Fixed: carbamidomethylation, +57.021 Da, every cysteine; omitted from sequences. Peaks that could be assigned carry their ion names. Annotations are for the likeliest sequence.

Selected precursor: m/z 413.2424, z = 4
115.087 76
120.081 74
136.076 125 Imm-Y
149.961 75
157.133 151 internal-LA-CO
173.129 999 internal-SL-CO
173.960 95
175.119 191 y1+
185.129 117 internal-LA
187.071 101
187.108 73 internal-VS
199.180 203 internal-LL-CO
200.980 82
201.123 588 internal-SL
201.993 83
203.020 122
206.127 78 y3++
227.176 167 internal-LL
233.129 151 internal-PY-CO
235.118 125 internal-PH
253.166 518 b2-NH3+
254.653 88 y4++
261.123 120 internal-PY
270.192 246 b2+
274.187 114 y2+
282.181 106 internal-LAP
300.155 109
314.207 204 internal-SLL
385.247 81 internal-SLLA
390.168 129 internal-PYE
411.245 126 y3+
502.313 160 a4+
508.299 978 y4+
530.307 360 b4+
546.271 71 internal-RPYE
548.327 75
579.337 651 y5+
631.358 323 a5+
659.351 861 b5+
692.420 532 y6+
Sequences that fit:
#1 LRPYEVSLLAPHVR (99%)
Modifications: none
Elemental formula: C76H124N22O19
Calculated mass: 1648.9413 Da
Error: -0.5 ppm
Bond coverage: 9 of 13
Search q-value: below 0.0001
Taxon: Leishmania tarentolae
Neutral mass: 1648.940 Da
Residues whose order the peaks leave open: L1-R2, P3-Y4, V6-L8

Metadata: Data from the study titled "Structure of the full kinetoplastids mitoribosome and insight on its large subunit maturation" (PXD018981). The study's record names Leishmania tarentolae and Trypanosoma cruzi cruzi. Enzyme used for proteolysis: trypsin. Acquisition details: instrument Q Exactive, fragmentation HCD.